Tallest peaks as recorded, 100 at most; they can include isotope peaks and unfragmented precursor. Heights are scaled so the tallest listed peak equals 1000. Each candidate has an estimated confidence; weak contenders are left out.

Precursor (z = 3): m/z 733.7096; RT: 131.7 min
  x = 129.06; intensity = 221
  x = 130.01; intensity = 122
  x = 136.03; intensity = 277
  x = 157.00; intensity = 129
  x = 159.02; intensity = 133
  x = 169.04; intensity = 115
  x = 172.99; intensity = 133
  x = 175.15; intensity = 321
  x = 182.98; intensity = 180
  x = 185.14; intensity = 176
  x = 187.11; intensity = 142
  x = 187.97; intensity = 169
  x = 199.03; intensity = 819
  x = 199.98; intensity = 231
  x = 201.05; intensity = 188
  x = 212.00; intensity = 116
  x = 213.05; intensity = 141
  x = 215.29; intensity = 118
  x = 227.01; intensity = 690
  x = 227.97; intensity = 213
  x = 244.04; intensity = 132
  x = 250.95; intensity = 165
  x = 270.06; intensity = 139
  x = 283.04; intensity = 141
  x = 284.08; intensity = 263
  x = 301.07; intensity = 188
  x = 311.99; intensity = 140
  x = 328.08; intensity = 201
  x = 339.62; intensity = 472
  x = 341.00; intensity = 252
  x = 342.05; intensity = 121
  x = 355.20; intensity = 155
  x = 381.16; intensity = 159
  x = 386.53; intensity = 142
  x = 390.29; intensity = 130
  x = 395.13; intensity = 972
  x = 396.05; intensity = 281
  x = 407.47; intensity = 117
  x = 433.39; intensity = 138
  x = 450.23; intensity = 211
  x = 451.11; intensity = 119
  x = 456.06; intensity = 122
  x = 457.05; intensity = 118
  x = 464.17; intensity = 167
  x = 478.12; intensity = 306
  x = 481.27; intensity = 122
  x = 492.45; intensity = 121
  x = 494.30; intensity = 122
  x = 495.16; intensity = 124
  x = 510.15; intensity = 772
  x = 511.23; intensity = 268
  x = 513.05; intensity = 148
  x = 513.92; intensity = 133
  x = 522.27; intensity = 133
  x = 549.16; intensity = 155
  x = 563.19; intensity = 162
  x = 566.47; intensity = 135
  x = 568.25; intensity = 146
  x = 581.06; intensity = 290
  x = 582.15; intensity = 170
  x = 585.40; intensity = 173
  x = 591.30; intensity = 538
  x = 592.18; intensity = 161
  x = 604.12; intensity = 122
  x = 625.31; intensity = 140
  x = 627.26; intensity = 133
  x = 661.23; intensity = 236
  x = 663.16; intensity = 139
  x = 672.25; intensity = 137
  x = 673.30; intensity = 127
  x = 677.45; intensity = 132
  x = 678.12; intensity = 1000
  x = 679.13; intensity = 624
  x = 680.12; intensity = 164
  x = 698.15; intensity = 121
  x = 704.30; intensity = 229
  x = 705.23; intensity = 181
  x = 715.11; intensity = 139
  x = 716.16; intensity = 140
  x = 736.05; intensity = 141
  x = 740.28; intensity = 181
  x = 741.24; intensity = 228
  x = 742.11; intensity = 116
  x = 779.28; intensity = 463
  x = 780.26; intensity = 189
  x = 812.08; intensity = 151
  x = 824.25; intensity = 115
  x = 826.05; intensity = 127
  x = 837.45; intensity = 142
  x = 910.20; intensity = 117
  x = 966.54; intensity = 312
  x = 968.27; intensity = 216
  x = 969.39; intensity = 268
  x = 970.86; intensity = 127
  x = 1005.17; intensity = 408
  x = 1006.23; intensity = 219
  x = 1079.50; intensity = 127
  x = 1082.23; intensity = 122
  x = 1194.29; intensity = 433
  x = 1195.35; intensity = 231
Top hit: LLGVAHLFDLDPETPAN[Deamidated]GYR - 0.90
Molecular formula: C100H151N25O31; Precursor mass error: +2.8 ppm; Bond coverage: 13 of 19; Source protein: Hormone-sensitive lipase (LIPE, Q05469); Location: 355-374; Order taken from the database: V4-H6, F8-D9, P12-E13, G18-Y19
What each peak is: [(136.03, "imm Y"), (157.00, "y1-18"), (175.15, "y1"), (199.03, "a2"), (227.01, "b2"), (284.08, "b3"), (339.62, "y6^2"), (395.13, "y3"), (396.05, "y3 isotope"), (510.15, "y4"), (511.23, "y4 isotope"), (563.19, "y5-18 or a6"), (581.06, "y5"), (591.30, "b6"), (592.18, "b6 isotope"), (661.23, "y6-17"), (678.12, "y6"), (704.30, "b7"), (779.28, "y7"), (780.26, "y7 isotope"), (966.54, "b9"), (1005.17, "y9"), (1006.23, "y9 isotope"), (1079.50, "b10")]

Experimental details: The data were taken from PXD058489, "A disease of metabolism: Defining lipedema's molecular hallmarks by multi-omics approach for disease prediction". The biological material was derived from Homo sapiens. Sample details: run type: fraction series; material: subcutaneous adipose tissue; fraction: gel slice 1. The digestion used trypsin. Measured on Orbitrap Fusion Lumos. Fragment tolerance: 0.5 m/z.